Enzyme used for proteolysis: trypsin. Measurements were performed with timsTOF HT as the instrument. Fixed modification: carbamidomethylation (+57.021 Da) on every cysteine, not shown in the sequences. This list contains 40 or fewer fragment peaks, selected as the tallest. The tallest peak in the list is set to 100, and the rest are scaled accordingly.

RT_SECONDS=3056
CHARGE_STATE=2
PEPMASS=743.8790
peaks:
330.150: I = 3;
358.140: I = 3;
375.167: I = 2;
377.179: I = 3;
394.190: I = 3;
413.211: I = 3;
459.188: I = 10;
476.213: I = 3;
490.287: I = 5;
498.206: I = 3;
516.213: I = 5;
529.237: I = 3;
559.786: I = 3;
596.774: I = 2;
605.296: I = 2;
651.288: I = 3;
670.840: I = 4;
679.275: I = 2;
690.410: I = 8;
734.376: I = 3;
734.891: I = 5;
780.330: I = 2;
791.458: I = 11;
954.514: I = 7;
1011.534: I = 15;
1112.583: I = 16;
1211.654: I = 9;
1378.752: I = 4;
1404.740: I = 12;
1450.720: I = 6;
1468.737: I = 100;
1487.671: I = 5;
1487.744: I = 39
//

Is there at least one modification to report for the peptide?
Yes. Reportable: oxidation on M2.

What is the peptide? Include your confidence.
#1 QM(+15.99)VTGYTTVETLK [almost certain]

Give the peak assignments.
358.140 = b3-NH3, 375.167 = b3, 459.188 = b4-NH3, 476.213 = b4, 490.287 = y4, 516.213 = b5-NH3, 670.840 = y12-H2O^2+, 679.275 = b6-NH3, 690.410 = y6, 780.330 = b7-NH3, 791.458 = y7, 954.514 = y8, 1011.534 = y9, 1112.583 = y10, 1211.654 = y11

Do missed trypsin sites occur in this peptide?
No, none.

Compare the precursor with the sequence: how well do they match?
The calculated m/z equals 743.8765; accordingly, the error equals +3.3 ppm.

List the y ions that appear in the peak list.
y4, y6, y7, y8, y9, y10 and y11.

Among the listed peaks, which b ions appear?
b3 and b4.